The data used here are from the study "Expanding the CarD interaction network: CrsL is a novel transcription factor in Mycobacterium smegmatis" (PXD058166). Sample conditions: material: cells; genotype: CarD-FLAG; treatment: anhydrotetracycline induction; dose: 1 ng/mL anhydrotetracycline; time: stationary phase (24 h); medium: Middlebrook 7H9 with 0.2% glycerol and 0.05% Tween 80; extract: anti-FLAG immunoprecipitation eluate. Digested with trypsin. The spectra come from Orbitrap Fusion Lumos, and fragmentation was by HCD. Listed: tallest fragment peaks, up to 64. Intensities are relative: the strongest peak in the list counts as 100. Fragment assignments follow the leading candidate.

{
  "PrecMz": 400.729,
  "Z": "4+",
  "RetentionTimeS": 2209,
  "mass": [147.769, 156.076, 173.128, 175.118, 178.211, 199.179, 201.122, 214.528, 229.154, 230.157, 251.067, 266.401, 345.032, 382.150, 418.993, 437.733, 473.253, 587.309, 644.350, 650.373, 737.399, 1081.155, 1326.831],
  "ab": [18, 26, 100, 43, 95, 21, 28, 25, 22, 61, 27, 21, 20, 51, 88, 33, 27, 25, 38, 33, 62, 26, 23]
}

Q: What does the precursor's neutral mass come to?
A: In daltons, 1598.887, from (m/z − 1.00728) × 4.

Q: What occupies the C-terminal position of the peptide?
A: R, that is, arginine.

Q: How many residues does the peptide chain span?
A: It has 14 residues.

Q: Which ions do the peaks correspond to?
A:
175.118,y(1)
650.373,y(5)
737.399,y(6)
437.733,y(7)^2+
473.253,y(8)^2+
587.309,y(10)^2+
201.122,b(2)
173.128,a(2)

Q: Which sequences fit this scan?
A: LSIIDIAHSHQPLR (confident)

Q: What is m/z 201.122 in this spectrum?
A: m/z 201.122 is identified as b(2), representing the first 2 residues (LS), charge 1+.

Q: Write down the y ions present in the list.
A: y1, y5, y6, y7, y8 and y10.

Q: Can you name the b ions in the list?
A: b2.